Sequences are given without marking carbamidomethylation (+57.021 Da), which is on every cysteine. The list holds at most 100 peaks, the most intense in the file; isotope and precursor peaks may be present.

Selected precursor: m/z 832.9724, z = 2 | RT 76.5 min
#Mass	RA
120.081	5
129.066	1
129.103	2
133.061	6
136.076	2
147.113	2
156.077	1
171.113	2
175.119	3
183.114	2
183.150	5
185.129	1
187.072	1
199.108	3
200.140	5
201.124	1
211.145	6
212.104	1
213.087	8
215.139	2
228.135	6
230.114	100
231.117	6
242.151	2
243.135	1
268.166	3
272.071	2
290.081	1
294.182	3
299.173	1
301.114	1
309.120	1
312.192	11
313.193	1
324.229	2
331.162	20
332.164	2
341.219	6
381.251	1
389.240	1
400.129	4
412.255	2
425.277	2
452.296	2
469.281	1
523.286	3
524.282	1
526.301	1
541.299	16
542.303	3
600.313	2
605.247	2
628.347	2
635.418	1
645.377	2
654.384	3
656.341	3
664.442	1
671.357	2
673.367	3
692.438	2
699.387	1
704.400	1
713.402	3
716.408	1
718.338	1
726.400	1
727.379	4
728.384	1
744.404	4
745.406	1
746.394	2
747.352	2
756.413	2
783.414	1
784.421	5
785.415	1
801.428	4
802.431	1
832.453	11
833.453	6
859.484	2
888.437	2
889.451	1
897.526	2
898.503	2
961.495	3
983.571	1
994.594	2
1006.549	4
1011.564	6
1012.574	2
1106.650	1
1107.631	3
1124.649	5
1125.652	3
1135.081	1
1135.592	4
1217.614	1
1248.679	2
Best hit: NLLAGGFAGPILPITPN
Assignment confidence: 0.99
Not ruled out: none found
Mods: none | Molecular formula: C78H125N19O21 | Calculated mass: 1663.9297 Da | Precursor error: +0.3 ppm | Matched intensity: 74% | Protein: GNAT family N-acetyltransferase (GPY51_11700, A0A6L9JMY7) | Taxon: Photorhabdus laumondii | Specificity: one end was not made by the enzyme | Order taken from the database: N1-L2, P10-I11, P13-I14
Annotated peaks:
y2: 230.114
y3: 331.162
y5: 541.299
internal PIT: 312.192
y2-NH3: 213.087
y1: 133.061
b2: 228.135
y2 isotope: 231.117
internal PI: 211.145
b3: 341.219
b11: 1011.564
immonium F: 120.081
b12: 1124.649
a2: 200.140
internal PI-CO: 183.150
b8: 744.404
b8-NH3: 727.379
b9: 801.428
b7-NH3: 656.341
internal TP: 199.108
y6: 654.384
y5 isotope: 542.303
internal GPI: 268.166
b7: 673.367
y5-H2O: 523.286
internal PIT-H2O: 294.182
b12-NH3: 1107.631
b12 isotope: 1125.652
internal TP-CO: 171.113
b11 isotope: 1012.574
y3 isotope: 332.164
internal LPIT: 425.277
internal PIL: 324.229
b4: 412.255
internal IT: 215.139
a7: 645.377
internal LAG: 242.151
b8 isotope: 745.406
internal AG: 129.066
b9-H2O: 783.414
b8-H2O: 726.400
internal PILPIT: 635.418
b8-NH3 isotope: 728.384
a11: 983.571
internal GPIL: 381.251
y2-H2O: 212.104
b6: 526.301
y5-H2O isotope: 524.282
a8: 716.408
internal LA: 185.129
internal PIT isotope: 313.193
internal LAGG: 299.173
b9 isotope: 802.431
b5: 469.281

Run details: Derived from Photorhabdus laumondii. Enzyme used for proteolysis: trypsin. Instrument used: Q Exactive.